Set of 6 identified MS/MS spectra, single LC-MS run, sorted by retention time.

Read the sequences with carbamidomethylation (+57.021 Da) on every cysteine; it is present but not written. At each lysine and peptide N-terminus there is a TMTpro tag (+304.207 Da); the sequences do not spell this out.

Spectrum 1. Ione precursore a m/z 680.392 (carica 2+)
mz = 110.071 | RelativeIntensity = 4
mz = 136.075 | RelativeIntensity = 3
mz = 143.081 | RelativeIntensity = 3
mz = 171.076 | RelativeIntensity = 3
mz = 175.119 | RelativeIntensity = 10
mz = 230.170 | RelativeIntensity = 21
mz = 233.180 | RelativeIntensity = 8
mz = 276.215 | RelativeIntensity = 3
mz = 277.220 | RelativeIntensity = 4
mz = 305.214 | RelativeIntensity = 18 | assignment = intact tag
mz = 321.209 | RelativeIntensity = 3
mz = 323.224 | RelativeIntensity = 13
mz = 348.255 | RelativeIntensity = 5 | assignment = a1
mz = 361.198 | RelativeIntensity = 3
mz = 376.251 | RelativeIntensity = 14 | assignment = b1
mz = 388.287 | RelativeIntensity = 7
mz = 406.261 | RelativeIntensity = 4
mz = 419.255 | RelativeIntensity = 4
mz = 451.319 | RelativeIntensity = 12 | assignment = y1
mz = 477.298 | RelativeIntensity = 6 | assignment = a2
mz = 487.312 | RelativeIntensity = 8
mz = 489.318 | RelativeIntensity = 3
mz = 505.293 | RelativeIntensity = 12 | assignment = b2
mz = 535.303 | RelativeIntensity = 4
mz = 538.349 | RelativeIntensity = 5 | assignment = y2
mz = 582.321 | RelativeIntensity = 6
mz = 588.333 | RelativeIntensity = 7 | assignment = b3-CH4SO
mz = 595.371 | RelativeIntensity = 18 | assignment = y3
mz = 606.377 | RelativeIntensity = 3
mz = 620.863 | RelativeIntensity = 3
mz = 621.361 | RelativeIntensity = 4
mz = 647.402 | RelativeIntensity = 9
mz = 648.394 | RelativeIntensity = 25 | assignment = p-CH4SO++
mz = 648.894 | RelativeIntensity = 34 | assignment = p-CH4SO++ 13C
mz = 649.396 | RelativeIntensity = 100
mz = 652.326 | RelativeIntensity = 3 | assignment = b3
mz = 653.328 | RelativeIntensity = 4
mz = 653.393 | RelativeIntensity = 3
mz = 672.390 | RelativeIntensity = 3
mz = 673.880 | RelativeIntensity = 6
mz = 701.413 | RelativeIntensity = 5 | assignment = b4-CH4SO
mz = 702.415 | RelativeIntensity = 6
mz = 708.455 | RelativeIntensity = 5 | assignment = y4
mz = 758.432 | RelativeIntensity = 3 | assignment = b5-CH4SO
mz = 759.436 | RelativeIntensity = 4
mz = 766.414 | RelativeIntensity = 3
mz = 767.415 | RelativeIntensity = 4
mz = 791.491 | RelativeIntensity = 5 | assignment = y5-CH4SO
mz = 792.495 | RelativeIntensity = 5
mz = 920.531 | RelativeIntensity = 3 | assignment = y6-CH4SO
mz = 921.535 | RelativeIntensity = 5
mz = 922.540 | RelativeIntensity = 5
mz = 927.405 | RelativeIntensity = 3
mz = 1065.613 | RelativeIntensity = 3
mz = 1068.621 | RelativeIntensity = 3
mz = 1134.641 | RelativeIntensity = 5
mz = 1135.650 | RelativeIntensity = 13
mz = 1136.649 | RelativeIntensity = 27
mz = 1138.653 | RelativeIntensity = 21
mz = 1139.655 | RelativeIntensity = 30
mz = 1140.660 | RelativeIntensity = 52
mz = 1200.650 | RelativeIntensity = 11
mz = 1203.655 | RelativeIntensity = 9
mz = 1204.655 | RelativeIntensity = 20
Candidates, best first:
1. AEM[Oxidation]IGSK | strong, 90%
PTMs: oxidation on M3; Bonds covered: 6 of 6; Protein match: IgGFc-binding protein (FCGBP, Q9Y6R7)

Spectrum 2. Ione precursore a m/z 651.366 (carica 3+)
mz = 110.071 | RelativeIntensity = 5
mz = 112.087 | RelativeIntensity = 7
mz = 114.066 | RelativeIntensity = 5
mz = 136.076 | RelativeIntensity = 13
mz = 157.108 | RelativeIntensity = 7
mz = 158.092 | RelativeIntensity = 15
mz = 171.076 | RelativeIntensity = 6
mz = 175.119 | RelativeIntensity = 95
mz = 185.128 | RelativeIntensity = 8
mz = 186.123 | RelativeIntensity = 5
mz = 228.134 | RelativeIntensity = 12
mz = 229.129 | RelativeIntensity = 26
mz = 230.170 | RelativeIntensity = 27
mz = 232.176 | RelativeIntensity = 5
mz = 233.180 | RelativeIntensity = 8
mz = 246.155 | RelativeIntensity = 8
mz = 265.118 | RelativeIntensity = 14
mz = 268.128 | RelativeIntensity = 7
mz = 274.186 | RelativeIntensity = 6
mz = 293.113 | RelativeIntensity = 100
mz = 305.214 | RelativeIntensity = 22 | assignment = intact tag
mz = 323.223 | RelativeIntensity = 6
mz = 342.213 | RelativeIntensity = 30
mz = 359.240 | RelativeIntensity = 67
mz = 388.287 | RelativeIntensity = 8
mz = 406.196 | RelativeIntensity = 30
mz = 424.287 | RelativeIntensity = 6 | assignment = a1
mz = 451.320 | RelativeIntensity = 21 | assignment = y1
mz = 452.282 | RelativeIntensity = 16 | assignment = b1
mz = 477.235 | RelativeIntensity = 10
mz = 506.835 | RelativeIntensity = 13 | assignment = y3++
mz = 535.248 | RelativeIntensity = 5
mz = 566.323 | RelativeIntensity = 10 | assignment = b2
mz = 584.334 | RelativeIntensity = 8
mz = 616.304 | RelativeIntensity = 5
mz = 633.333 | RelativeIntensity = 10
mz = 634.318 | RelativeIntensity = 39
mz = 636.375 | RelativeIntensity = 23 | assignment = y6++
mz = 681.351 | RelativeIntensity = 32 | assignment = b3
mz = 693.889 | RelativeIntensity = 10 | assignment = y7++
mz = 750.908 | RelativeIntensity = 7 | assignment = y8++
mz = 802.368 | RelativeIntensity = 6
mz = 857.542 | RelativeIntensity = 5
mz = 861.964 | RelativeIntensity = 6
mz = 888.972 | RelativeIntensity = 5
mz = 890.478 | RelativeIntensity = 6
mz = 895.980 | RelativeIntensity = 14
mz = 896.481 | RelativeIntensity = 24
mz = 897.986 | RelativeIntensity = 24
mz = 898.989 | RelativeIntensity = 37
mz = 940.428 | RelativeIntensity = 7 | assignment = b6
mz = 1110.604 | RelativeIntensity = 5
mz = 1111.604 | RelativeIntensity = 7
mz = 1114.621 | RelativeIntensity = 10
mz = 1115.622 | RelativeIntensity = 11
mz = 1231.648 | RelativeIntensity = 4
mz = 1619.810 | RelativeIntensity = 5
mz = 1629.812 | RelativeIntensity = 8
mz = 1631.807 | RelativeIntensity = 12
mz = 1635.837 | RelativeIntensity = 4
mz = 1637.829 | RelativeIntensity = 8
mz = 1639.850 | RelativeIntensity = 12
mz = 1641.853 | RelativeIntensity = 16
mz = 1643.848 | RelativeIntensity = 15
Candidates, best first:
1. FNDGSDEKK | strong, 90%
PTMs: only the fixed ones; Bonds covered: 5 of 8; Protein match: ATP synthase F(1) complex subunit alpha, mitochondrial (ATP5F1A, P25705)

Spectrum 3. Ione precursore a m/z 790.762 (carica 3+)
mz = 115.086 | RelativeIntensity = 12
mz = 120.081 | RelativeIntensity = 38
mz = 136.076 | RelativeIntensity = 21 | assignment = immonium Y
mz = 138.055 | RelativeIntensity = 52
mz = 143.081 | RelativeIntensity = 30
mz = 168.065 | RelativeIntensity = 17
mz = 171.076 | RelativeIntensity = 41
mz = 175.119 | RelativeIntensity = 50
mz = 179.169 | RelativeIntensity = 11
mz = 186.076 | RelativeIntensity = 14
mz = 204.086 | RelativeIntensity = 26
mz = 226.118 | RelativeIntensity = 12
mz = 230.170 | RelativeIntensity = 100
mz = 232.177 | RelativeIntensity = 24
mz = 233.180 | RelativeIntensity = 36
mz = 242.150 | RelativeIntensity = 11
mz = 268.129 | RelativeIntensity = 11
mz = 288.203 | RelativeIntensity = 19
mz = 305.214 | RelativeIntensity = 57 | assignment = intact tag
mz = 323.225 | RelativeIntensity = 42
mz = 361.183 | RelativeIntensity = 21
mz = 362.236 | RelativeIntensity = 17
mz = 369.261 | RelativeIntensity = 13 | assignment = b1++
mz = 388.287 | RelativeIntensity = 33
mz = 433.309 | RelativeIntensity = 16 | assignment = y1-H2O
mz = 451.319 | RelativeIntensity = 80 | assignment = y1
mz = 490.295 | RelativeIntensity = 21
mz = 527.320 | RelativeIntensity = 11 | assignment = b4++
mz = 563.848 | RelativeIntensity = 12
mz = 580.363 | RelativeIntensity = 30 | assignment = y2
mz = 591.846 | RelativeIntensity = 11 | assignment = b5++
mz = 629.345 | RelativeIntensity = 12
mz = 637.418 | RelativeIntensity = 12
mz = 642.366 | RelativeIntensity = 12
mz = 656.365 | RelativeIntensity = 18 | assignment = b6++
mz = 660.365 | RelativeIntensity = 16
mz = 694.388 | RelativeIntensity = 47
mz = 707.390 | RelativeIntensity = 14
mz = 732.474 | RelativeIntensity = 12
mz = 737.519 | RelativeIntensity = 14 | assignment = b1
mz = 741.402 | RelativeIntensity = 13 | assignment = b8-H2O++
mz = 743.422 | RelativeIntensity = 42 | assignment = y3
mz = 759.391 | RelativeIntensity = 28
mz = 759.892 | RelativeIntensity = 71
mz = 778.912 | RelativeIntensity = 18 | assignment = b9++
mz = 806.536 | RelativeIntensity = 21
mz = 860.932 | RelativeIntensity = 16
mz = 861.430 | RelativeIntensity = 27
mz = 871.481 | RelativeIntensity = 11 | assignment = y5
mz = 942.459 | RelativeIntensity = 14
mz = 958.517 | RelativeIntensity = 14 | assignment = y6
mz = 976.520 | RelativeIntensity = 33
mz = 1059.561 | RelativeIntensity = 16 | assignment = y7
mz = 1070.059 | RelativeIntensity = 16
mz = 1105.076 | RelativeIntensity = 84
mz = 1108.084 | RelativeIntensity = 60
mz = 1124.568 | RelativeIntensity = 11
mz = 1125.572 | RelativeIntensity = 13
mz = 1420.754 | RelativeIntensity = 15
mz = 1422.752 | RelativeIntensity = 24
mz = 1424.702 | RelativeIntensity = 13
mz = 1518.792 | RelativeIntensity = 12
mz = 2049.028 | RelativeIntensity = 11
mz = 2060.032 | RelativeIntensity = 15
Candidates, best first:
1. KGVCEETSGAYEK | very strong, 99%
PTMs: only the fixed ones; Bonds covered: 10 of 12; Protein match: Protein AMBP (AMBP, P02760)

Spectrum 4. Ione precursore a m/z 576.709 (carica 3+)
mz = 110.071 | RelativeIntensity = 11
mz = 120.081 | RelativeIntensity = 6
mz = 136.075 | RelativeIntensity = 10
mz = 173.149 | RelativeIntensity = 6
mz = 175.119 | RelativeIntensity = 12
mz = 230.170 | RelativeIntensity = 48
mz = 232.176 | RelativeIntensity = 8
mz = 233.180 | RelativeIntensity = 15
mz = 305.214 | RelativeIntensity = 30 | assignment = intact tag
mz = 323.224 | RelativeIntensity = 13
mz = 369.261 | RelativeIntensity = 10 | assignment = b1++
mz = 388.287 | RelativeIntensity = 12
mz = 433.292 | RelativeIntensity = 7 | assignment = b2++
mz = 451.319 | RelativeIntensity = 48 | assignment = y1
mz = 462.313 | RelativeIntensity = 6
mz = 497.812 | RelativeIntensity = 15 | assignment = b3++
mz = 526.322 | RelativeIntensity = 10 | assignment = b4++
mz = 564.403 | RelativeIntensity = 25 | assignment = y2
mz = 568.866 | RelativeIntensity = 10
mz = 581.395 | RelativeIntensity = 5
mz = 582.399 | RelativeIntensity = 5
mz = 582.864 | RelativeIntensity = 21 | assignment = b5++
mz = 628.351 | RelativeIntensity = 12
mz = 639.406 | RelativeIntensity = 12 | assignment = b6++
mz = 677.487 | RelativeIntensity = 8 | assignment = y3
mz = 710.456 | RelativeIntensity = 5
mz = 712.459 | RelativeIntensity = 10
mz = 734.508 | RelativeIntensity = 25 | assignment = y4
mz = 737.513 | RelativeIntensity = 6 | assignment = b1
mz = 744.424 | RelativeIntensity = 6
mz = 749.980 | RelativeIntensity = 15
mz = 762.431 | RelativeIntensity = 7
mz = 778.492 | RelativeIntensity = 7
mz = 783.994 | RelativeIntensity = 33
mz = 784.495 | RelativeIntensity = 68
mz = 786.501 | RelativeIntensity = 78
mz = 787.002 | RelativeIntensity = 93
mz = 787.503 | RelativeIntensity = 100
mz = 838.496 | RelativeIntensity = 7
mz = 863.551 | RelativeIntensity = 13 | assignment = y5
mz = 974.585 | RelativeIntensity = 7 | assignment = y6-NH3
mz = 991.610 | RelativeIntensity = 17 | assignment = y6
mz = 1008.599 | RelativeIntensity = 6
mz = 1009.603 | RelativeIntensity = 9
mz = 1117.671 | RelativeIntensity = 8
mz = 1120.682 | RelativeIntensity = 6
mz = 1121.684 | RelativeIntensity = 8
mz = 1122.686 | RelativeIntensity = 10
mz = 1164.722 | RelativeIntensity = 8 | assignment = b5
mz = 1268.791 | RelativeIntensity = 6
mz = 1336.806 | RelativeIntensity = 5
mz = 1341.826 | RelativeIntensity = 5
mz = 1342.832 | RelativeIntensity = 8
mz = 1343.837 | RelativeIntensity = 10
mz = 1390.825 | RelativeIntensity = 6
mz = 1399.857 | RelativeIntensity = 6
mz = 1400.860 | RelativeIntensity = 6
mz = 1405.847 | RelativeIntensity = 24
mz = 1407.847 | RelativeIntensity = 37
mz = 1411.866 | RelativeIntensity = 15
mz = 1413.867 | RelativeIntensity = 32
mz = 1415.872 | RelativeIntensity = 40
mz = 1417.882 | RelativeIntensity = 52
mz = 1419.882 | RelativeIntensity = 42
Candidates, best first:
1. KQEGLLK | very strong, 99%
PTMs: only the fixed ones; Bonds covered: 6 of 6; Protein match: Programmed cell death 6-interacting protein (PDCD6IP, Q8WUM4)

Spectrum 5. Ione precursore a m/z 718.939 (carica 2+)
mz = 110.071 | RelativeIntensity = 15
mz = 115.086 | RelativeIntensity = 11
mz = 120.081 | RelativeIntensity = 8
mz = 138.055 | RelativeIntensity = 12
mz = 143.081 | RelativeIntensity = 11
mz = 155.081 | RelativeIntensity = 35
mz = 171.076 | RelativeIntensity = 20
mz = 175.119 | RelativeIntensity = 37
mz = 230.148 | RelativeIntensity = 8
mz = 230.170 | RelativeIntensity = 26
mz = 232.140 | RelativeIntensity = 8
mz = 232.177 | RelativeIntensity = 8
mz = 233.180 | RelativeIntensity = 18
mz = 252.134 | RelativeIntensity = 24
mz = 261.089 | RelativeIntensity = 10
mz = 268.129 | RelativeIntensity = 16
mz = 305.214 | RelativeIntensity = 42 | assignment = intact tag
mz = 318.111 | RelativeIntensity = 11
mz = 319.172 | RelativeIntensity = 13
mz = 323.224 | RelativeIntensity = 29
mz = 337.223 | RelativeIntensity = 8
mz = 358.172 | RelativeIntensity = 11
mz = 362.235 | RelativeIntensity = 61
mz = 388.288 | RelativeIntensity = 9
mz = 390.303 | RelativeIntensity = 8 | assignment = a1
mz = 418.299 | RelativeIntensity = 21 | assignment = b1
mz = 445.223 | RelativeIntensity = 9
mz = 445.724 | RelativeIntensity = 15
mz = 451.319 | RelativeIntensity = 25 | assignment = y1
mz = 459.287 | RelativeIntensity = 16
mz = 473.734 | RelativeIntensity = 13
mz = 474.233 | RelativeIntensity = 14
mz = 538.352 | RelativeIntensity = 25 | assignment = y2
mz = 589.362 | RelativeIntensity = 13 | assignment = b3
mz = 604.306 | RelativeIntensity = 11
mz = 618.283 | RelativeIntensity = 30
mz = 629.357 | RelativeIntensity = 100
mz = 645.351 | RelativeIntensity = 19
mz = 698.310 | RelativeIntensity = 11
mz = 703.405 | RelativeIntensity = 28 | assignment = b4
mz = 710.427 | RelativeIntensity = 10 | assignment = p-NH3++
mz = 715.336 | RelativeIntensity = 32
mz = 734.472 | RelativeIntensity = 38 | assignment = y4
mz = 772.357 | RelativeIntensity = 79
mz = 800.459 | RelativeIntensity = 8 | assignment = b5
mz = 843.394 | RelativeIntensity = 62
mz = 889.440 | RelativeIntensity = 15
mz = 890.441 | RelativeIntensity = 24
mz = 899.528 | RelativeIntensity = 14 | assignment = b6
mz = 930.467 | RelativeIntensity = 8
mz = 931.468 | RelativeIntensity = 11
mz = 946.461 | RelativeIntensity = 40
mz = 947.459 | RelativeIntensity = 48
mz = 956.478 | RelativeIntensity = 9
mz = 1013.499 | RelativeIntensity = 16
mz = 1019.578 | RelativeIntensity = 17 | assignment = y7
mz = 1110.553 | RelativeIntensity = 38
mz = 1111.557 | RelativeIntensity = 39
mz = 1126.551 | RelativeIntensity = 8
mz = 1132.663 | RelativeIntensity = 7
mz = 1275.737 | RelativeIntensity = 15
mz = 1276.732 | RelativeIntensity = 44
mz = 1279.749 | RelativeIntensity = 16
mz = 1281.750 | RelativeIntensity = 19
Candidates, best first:
1. LGNNPVSK | strong, 90%
PTMs: only the fixed ones; Bonds covered: 6 of 7; Protein match: Apolipoprotein B-100 (APOB, P04114)

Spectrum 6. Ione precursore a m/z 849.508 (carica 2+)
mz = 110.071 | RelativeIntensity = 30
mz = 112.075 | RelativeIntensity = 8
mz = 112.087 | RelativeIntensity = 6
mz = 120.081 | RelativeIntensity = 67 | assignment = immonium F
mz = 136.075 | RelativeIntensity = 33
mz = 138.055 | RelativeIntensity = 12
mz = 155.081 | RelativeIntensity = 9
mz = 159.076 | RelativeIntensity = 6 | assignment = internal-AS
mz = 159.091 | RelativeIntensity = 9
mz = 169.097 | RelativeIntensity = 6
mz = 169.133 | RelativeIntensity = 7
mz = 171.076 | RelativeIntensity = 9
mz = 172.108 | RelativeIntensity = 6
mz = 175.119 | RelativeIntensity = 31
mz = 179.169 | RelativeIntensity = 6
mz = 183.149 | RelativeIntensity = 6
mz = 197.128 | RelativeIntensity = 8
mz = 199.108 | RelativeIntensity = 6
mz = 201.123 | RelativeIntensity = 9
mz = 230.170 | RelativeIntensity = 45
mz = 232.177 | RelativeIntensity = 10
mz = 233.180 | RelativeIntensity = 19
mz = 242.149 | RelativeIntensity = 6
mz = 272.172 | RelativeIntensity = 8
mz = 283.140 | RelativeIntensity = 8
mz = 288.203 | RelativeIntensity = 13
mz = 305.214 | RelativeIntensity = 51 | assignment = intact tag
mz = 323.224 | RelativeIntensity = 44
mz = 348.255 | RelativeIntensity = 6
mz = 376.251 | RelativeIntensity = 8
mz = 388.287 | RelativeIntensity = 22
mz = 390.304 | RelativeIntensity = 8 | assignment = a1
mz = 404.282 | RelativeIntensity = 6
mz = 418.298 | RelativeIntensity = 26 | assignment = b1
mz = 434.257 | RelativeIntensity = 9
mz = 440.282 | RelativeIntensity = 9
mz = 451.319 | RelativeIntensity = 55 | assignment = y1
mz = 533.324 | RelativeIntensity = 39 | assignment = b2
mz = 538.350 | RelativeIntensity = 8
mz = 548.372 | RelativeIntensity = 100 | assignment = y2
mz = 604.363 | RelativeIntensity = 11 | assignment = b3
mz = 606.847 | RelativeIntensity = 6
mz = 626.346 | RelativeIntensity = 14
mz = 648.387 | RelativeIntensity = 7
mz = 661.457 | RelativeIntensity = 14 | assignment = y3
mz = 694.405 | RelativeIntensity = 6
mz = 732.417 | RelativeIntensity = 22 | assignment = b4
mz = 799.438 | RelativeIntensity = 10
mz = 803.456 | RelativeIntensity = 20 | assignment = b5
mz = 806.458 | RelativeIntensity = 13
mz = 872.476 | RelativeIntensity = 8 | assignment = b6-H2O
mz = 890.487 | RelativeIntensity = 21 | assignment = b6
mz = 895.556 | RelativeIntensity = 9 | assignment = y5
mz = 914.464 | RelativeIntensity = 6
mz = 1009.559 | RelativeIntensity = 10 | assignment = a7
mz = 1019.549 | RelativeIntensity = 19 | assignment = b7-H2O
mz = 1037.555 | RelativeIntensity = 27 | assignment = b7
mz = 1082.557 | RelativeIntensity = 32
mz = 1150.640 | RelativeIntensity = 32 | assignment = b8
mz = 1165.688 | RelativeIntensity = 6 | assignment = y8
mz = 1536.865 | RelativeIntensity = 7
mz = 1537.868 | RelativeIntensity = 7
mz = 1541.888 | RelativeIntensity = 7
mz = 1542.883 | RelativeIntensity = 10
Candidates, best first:
1. LDAQASFLPK | very strong, 99%
PTMs: only the fixed ones; Bonds covered: 9 of 9; Protein match: Inter-alpha-trypsin inhibitor heavy chain H1 (ITIH1, P19827)

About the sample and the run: The sample was sourced from Homo sapiens. The proteins underwent trypsin digestion. Note that the data were acquired on Orbitrap Exploris 480 with HCD fragmentation.